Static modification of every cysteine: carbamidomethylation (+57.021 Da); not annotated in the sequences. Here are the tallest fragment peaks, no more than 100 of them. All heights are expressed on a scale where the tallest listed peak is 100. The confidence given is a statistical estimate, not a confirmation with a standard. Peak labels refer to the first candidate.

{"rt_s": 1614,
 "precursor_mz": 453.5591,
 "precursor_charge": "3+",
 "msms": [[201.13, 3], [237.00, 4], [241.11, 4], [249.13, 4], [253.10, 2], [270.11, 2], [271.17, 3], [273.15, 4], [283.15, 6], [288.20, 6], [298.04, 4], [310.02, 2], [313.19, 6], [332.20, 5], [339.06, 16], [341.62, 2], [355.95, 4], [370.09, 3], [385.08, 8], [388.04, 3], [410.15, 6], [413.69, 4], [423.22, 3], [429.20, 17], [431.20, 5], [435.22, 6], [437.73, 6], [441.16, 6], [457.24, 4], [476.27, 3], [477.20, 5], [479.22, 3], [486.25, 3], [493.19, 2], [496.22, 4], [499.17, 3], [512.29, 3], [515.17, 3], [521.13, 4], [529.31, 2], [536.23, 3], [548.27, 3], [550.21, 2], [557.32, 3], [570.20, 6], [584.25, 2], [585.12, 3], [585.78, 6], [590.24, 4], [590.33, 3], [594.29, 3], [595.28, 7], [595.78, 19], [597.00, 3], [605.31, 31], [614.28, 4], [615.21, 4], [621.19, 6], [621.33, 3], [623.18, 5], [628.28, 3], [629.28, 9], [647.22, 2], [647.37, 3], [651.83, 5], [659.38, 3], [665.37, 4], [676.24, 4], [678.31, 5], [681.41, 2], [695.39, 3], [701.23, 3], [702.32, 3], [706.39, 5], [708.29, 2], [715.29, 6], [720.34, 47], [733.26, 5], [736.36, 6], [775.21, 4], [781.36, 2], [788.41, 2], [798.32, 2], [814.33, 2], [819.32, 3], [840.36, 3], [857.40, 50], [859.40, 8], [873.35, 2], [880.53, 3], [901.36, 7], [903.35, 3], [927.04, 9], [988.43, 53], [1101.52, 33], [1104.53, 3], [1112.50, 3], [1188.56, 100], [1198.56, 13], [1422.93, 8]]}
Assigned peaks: 288.20 [y2], 605.31 [y5], 720.34 [y6], 857.40 [y7], 429.20 [y7++], 988.43 [y8], 1101.52 [y9], 1188.56 [y10], 536.23 [b10++], 271.17 [y2-NH3], 457.24 [y4-NH3], 702.32 [y6-H2O], 840.36 [y7-NH3], 585.78 [y10-H2O++], 253.10 [internal HD], 515.17 [internal MHDM]
Putative peptide: GLSLMHDMGEIR
Match confidence: very strong, 99%
Modified residues: none
Elemental formula: C56H95N17O18S2
Precursor error: +5.3 ppm
Intensity explained: 49%
Precursor neutral mass: 1357.655 Da

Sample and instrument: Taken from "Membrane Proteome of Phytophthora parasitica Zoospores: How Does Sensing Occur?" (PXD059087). In terms of species, the sample is from Phytophthora nicotianae. Peptides were produced with trypsin as the protease. Mass spectrometer used: timsTOF Pro.